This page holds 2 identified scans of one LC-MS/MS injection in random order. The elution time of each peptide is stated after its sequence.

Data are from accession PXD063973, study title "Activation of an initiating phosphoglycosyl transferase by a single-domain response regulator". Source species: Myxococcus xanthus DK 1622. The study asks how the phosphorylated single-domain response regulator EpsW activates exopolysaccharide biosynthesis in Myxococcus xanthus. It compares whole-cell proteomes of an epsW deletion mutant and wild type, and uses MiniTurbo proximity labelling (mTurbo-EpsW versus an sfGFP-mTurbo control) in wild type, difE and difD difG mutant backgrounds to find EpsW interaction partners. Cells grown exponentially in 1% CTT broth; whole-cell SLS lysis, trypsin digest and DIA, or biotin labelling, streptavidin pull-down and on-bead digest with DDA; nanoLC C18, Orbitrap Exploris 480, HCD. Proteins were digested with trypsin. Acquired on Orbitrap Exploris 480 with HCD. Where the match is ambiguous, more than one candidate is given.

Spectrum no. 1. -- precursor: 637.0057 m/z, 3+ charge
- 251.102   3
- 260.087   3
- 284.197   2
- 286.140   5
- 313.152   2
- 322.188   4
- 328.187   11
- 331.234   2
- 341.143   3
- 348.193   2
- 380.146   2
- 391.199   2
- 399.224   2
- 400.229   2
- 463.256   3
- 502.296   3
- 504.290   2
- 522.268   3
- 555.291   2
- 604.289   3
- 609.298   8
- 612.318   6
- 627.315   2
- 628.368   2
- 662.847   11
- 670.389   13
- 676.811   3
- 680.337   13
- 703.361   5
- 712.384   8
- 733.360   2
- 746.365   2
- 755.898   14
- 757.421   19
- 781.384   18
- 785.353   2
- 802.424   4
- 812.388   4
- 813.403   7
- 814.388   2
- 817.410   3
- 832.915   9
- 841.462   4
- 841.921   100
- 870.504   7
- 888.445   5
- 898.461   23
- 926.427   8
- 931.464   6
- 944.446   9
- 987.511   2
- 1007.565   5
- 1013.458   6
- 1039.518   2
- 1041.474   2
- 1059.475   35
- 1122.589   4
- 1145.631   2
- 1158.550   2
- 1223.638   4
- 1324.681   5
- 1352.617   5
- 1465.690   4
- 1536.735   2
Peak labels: y_3 (331.234) | y_5 (502.296) | y_7 (670.389) | y_8 (757.421) | y_9 (870.504) | y_10 (1007.565) | y_10^2 (504.290) | y_11 (1122.589) | y_12 (1223.638) | y_12^2 (612.318) | y_13 (1324.681) | y_13^2 (662.847) | y_14^2 (712.384) | y_15^2 (755.898) | y_16^2 (813.403) | y_17^2 (841.921) | y_18^2 (898.461) | b_3 (284.197) | b_4 (399.224) | y_17-18^2 (832.915) | b_16-17^2 (781.384) | int. GDS (260.087) | int. LGD (286.140) | int. SPAG (313.152)
Rank 1: LLGDSVTTDHISPAGNIAK
Reliability: confident, 99%
tR = 21.7 min

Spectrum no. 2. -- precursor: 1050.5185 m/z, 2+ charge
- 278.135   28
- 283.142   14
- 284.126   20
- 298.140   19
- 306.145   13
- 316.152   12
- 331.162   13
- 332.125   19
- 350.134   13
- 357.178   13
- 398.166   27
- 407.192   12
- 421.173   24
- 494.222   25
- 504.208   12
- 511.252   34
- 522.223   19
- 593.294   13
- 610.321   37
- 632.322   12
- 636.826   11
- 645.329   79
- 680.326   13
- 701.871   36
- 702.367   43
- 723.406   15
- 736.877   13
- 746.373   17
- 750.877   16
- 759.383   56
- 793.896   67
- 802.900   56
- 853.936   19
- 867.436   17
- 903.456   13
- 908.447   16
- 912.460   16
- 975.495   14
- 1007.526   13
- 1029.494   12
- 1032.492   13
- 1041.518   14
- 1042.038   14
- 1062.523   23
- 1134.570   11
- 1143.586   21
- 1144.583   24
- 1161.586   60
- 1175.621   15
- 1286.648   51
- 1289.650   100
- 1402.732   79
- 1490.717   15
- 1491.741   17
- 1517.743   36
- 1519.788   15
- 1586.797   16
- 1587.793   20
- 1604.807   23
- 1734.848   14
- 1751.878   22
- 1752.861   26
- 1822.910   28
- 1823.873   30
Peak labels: y_3 (278.135) | y_14 (1490.717) | b_3 (283.142) | b_4 (398.166) | b_5 (511.252) | b_6 (610.321) | b_7 (723.406) | b_9 (975.495) | b_10 (1062.523) | b_11 (1161.586) | b_12 (1289.650) | b_12^2 (645.329) | b_13 (1402.732) | b_13^2 (701.871) | b_14^2 (759.383) | b_15 (1604.807) | b_15^2 (802.900) | b_16 (1751.878) | b_17 (1822.910) | y_4-18 (331.162) | b_5-17 (494.222) | b_6-17 (593.294) | b_11-18 (1143.586) | b_14-17^2 (750.877) | b_15-18 (1586.797) | b_15-18^2 (793.896) | b_16-17 (1734.848) | b_16-18^2 (867.436) | parent-18^2 (1041.518) | int. PAD (284.126) | int. IDS-18 (298.140) | int. SFA (306.145) | int. IDS (316.152) | int. DSF-18 (332.125) | int. DSF (350.134) | int. QID (357.178) | int. SFAT (407.192) | int. DSFA (421.173) | b_13^2+i (702.367) | b_11-18+i (1144.583) | b_15-18+i (1587.793)
Rank 1: NPADLVIDHSVQIDSFATSA
Reliability: confident, 99%
tR = 32.7 min